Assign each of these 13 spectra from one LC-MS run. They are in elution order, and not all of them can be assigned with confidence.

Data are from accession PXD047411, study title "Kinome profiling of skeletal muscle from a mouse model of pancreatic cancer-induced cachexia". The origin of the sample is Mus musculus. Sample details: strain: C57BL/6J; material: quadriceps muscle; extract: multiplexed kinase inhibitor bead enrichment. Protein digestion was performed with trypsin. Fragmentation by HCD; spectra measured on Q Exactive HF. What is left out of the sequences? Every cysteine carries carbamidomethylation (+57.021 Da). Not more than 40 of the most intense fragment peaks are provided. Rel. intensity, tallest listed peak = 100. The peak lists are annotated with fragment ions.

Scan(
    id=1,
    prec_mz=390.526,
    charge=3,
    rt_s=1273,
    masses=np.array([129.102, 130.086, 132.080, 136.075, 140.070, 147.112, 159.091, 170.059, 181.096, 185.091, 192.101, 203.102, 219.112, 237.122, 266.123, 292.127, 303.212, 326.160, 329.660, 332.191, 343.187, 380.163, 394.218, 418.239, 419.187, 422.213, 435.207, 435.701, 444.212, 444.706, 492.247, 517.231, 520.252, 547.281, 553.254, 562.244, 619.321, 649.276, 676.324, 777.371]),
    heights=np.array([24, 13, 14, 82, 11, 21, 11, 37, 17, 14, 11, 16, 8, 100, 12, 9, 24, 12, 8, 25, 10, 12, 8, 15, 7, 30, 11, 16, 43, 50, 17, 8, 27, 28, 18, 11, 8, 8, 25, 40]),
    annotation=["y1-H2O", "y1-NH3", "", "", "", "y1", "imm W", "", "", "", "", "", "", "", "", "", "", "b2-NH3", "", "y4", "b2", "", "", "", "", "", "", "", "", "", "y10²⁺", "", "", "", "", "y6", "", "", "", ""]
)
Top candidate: WRPPADDGGAK
Conf.: 90%
Other contenders: none in contention

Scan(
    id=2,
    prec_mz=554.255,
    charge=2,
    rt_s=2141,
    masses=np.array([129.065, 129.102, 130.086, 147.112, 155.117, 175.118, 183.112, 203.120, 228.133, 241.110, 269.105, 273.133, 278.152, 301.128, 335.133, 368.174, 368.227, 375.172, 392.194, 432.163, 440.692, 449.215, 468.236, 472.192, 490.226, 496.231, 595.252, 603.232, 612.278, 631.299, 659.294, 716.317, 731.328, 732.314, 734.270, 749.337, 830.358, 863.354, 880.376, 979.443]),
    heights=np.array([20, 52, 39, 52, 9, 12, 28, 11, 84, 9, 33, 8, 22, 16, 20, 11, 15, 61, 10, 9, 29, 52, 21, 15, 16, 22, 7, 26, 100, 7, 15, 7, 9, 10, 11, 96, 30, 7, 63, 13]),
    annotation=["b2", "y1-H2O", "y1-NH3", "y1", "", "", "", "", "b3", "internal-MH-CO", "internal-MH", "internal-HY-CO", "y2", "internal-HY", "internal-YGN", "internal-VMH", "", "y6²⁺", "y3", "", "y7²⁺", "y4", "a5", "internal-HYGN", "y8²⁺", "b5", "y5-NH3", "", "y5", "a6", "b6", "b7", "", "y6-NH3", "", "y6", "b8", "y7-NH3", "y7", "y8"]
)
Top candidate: GAVMHYGNMK
Conf.: 99%
Other contenders: none in contention

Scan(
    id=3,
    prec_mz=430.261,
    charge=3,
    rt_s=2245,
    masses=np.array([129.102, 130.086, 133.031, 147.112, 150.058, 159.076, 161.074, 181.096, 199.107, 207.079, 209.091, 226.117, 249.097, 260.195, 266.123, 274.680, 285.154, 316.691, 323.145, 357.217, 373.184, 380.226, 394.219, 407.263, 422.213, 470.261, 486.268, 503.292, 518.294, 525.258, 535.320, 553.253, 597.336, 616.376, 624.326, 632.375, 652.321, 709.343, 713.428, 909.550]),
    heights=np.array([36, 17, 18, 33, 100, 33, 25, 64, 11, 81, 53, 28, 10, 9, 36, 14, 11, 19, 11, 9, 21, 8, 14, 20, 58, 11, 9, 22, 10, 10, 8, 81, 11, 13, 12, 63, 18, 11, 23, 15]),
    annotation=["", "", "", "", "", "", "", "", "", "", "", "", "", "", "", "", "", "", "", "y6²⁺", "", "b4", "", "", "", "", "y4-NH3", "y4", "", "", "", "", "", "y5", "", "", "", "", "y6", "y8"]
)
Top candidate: PPGKPVPLNITR
Conf.: 85%
Other contenders: none in contention

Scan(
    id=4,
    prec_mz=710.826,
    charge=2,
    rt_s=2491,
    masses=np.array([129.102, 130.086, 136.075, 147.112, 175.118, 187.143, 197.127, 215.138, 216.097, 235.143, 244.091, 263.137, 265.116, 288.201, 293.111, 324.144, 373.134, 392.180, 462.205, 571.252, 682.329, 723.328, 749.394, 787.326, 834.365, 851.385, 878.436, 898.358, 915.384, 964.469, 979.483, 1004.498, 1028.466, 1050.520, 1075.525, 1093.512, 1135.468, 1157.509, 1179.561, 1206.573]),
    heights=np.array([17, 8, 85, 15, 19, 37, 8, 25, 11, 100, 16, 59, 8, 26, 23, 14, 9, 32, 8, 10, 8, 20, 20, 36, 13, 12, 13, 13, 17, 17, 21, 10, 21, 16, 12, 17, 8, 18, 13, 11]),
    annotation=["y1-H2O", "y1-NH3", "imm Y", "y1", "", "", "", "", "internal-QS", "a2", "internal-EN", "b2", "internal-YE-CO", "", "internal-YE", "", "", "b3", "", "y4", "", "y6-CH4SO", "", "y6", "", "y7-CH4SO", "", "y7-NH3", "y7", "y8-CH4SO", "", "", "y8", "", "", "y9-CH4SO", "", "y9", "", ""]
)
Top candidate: VYELQSENM(ox)YK picked at isotope +1
Conf.: 99%
Other contenders: none in contention

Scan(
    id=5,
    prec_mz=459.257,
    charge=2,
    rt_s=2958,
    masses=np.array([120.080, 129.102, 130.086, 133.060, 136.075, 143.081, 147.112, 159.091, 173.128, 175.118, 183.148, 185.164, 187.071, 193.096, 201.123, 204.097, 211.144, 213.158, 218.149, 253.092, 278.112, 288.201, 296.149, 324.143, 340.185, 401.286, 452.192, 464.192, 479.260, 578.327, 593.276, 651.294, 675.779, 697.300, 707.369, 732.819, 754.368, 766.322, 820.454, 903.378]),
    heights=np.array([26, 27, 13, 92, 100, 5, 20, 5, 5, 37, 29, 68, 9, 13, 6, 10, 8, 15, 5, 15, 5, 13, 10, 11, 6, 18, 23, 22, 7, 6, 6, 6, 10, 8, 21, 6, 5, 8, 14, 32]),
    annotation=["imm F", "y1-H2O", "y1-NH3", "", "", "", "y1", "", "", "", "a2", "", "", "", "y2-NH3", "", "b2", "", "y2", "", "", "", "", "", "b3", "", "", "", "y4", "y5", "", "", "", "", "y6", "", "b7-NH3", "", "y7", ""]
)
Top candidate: PLEVNFAK
Conf.: 99%
Other contenders: none in contention

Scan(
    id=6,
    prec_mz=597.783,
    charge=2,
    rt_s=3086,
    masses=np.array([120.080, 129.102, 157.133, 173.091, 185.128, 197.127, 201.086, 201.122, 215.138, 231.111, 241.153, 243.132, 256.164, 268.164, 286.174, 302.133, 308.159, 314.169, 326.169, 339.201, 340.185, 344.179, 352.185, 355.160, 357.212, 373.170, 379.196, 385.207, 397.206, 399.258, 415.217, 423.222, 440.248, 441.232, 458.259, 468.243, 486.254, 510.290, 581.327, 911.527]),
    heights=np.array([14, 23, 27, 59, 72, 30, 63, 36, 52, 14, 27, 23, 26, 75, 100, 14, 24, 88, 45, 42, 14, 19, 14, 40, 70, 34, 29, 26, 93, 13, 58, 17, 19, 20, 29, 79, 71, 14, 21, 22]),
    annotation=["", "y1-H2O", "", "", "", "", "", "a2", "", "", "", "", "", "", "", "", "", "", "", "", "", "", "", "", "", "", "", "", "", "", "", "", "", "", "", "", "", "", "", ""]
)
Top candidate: DLASNMETVSK
Conf.: 60%
Other contenders: none in contention

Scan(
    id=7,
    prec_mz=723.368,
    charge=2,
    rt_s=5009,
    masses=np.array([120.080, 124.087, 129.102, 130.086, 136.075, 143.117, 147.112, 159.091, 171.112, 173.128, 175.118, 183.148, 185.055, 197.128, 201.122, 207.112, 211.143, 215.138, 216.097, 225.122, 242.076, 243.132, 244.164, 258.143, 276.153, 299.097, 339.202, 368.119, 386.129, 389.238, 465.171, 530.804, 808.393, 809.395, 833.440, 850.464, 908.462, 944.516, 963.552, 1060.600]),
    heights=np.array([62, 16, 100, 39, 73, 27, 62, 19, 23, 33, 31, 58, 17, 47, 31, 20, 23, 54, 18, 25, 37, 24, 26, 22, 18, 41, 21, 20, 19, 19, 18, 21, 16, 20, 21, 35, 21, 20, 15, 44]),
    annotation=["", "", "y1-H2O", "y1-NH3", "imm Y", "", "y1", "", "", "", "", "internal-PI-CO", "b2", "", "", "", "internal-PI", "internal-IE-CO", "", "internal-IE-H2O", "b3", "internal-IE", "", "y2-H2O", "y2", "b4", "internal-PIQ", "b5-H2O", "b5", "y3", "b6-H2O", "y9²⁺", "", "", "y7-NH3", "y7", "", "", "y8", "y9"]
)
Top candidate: SD(-h2o)GGSPIQGYIIEK
Conf.: 60%
Other contenders: S(-h2o)DGGSPIQGYIIEK (confidence 25%)

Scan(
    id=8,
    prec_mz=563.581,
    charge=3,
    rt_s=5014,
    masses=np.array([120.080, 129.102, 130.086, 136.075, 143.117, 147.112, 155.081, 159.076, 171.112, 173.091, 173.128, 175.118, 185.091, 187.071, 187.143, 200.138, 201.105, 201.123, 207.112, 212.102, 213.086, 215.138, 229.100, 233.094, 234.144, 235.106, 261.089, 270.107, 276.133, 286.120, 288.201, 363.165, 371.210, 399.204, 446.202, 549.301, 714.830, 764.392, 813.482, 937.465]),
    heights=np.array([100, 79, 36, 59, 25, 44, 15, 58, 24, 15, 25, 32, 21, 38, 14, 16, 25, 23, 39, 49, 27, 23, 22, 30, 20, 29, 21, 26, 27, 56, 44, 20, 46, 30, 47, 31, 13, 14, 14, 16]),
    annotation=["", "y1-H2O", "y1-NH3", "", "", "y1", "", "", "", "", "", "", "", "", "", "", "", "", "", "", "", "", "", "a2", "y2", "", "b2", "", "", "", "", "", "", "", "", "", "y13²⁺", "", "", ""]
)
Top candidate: MEIDDLASNVETVSK and a calcium ion in place of two protons (+37.947 Da), position not fixed by the fragments
Conf.: 40%
Other contenders: none in contention

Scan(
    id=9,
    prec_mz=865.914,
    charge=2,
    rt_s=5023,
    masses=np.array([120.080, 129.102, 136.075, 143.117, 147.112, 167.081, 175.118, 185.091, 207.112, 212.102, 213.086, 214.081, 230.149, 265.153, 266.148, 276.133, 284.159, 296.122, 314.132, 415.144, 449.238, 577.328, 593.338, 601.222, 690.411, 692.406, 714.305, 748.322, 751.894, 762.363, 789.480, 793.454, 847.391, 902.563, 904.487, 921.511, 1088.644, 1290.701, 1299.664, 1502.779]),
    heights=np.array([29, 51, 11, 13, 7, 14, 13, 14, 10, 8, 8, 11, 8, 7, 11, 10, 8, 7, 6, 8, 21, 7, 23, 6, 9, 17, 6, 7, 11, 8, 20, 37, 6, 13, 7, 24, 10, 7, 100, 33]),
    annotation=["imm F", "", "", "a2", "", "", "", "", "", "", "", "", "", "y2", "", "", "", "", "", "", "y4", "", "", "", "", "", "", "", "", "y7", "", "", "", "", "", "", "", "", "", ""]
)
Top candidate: VAAENAAGVGEPSEPSVF
Conf.: 60%
Other contenders: none in contention

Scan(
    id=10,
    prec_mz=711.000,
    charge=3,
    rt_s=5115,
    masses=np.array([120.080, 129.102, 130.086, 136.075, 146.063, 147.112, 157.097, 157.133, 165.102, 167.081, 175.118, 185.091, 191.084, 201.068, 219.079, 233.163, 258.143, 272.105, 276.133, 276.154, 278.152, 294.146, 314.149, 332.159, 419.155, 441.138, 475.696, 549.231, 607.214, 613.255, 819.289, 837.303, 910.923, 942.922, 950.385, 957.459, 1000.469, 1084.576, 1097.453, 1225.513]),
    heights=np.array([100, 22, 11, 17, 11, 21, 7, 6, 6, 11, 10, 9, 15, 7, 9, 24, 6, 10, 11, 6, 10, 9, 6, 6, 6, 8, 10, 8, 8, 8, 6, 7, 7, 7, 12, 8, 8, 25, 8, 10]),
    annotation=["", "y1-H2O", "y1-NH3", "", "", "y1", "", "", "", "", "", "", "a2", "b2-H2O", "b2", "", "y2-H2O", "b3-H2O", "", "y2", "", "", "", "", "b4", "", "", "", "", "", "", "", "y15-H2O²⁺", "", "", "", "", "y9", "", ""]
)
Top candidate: MSAEQCLAH(ox)PWLNNLAEK picked at isotope +3
Conf.: 65%
Other contenders: MSAEQCLAHP(ox)WLNNLAEK picked at isotope +3 (confidence 10%)

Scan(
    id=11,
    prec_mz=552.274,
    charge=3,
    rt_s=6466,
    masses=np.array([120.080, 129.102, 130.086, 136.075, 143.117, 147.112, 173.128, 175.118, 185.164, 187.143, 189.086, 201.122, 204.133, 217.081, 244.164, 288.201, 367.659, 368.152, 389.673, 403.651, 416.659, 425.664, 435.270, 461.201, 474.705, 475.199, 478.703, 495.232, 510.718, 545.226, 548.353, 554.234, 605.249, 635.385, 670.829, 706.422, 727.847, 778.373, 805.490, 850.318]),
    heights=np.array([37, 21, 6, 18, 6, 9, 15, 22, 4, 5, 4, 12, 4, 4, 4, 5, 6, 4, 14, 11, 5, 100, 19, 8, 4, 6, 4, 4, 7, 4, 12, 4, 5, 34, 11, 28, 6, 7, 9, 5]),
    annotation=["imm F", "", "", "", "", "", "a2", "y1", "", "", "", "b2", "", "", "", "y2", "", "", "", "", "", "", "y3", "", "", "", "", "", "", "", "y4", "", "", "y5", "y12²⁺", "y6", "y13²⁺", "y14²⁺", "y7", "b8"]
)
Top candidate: VTNPVGEDVASIFLR + a calcium ion in place of two protons (+37.947 Da) (site open)
Conf.: 90%
Other contenders: none in contention

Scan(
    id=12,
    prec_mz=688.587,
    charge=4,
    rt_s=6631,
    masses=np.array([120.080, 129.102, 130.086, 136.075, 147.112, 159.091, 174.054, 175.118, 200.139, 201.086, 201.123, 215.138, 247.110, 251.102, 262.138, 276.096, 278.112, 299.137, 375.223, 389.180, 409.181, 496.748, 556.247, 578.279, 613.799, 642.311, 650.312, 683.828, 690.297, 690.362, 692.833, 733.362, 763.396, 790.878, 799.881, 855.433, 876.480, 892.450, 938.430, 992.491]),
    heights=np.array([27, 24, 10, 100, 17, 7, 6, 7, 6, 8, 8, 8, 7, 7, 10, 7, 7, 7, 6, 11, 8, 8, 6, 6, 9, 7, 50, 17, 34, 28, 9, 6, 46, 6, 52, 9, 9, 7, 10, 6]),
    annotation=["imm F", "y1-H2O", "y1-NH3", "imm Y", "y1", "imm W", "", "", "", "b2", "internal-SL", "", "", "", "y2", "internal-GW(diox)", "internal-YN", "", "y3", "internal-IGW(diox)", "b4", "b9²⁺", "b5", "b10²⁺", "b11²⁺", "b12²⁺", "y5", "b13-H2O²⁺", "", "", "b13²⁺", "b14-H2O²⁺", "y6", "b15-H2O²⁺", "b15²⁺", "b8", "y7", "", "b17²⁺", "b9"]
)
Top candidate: AEAHFSLVHYAGTVDYNIIGW(diox)LDK
Conf.: 85%
Other contenders: none in contention

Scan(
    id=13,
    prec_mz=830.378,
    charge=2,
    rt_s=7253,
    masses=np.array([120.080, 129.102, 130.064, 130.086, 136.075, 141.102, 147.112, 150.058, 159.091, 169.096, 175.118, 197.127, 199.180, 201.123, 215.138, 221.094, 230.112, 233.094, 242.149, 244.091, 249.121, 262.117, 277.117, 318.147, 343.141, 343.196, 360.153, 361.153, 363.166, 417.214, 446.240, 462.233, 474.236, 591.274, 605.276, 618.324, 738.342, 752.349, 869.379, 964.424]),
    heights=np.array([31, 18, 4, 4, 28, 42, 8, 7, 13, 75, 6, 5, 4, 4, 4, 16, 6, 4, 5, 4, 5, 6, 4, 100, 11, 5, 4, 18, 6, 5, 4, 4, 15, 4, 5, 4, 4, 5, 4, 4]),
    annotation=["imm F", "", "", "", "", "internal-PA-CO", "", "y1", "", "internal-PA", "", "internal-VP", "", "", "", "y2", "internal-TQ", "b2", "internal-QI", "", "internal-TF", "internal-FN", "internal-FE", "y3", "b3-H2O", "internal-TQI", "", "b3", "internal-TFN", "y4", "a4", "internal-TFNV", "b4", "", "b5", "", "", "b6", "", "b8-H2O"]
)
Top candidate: MTQIMFETFNVPAM
Conf.: 99%
Other contenders: none in contention